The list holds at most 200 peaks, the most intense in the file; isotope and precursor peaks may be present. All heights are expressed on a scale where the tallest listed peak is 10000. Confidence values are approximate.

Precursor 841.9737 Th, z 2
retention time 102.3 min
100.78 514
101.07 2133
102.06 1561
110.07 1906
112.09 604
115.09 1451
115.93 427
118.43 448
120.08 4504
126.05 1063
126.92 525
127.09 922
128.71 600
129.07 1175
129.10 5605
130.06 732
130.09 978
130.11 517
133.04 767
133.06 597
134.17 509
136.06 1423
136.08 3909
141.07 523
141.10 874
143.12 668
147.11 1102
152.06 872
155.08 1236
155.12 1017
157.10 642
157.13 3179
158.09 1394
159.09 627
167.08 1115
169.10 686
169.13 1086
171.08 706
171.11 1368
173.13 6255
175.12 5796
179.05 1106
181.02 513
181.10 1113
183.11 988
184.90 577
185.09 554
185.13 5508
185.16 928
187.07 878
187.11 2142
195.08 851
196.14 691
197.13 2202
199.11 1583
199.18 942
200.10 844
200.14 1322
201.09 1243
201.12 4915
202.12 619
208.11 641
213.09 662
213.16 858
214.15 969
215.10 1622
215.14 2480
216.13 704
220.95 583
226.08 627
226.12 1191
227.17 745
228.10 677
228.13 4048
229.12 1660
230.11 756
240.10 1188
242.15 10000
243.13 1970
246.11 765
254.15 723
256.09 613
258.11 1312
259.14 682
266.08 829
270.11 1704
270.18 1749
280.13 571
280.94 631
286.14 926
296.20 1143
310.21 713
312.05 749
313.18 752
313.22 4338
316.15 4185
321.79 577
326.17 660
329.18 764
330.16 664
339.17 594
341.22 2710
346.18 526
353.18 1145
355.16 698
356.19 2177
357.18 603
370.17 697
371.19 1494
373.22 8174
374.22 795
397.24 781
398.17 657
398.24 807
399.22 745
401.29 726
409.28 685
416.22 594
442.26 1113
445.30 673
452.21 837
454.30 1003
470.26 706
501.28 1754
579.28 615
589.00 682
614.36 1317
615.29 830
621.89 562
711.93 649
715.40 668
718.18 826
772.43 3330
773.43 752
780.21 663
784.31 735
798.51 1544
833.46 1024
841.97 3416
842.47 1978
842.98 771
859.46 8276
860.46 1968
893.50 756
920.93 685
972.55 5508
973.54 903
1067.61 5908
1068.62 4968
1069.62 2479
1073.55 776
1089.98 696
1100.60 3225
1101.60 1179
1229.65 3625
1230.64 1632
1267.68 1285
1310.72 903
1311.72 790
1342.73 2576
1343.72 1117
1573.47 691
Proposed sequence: IAGVLEQLSGTLQPTR
Match confidence: 99%
Calculated mass: 1681.9363 Da
Precursor error: -2.0 ppm
Share of listed intensity explained: 44%
Backbone bonds with an ion: 13 of 15
Fragment matches: 101.07 -> immonium Q; 102.06 -> immonium E; 112.09 -> immonium R-NH3; 157.13 -> a2; 158.09 -> y1-NH3; 175.12 -> y1; 185.13 -> b2; 214.15 -> a3; 228.10 -> int SGT-H2O; 228.13 -> int AGV; 242.15 -> b3; 246.11 -> int SGT; 259.14 -> y2-NH3; 270.18 -> int GVL; 313.22 -> a4; 329.18 -> int QLS; 341.22 -> b4; 353.18 -> int LEQ-H2O; 356.19 -> y3-NH3; 371.19 -> int LEQ; 373.22 -> y3; 374.22 -> y3 isotope; 399.22 -> int GVLE; 454.30 -> b5; 501.28 -> y4; 614.36 -> y5; 715.40 -> y6; 772.43 -> y7; 773.43 -> y7 isotope; 833.46 -> prec-NH3 2+; 841.97 -> prec 2+; 842.47 -> prec 2+ isotope; 842.98 -> prec 2+ 2nd isotope; 859.46 -> y8; 860.46 -> y8 isotope; 893.50 -> b9-H2O; 972.55 -> y9; 973.54 -> y9 isotope; 1100.60 -> y10; 1101.60 -> y10 isotope; 1229.65 -> y11; 1230.64 -> y11 isotope; 1310.72 -> b13; 1311.72 -> b13 isotope; 1342.73 -> y12; 1343.72 -> y12 isotope

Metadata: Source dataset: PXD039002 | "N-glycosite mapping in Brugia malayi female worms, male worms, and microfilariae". The material is from Brugia malayi. The proteins were cleaved with trypsin. Instrument used: Q Exactive. Fragmentation used: HCD.